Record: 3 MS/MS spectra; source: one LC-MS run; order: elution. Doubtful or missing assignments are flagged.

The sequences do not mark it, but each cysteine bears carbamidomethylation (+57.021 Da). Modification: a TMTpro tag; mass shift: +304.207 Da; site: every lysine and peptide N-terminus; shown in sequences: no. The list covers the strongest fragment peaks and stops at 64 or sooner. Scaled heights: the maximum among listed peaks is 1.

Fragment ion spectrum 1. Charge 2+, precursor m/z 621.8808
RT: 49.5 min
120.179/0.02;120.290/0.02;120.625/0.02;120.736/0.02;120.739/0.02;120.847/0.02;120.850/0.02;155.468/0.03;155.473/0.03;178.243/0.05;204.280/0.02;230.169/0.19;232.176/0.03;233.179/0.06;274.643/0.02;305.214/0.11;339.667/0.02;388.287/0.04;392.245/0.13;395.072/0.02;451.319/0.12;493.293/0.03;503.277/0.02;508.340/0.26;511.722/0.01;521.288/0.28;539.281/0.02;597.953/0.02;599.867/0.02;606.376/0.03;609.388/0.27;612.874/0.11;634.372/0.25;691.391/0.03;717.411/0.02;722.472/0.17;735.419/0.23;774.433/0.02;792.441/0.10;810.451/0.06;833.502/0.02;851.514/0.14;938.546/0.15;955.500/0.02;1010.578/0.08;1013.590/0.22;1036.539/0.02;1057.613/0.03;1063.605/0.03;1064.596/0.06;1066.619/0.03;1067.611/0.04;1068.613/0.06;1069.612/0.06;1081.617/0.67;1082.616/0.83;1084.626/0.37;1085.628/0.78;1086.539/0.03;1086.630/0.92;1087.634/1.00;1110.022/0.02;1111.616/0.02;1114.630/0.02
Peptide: unassigned

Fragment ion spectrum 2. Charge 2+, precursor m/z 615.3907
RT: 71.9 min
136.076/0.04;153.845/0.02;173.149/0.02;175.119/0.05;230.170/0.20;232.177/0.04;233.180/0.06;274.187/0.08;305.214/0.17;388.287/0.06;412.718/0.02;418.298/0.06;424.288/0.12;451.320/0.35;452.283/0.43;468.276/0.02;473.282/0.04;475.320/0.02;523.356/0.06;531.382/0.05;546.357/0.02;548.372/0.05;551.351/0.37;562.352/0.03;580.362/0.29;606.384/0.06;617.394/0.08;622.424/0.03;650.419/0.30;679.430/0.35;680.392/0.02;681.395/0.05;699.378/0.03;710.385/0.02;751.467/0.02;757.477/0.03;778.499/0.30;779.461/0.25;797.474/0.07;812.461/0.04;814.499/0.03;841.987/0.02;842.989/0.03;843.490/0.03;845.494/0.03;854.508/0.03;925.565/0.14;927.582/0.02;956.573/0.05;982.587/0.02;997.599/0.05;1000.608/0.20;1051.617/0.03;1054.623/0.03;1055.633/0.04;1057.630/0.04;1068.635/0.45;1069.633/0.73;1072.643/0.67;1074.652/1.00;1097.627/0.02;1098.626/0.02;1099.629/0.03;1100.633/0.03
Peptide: none found

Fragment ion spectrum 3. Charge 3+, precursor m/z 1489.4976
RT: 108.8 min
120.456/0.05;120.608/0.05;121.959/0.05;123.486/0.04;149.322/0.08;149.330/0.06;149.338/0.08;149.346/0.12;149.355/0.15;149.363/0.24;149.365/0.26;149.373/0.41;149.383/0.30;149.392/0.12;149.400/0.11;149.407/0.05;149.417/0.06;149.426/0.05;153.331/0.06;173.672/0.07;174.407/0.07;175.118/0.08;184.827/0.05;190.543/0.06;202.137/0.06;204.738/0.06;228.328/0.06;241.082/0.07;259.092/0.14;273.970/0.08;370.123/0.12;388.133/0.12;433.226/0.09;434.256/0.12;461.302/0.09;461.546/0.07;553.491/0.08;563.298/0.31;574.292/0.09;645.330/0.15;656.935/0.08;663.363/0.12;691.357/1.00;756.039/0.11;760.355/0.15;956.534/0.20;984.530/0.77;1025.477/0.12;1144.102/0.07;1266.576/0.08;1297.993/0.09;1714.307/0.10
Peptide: no reliable match

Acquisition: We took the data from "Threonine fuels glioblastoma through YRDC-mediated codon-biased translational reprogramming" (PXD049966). Sample origin: Homo sapiens. The sample: strain: GSC456; material: glioblastoma stem cells; health: glioblastoma; fraction: 04. The proteins had been digested by trypsin. The instrument was Orbitrap Fusion Lumos, and the fragmentation method was HCD.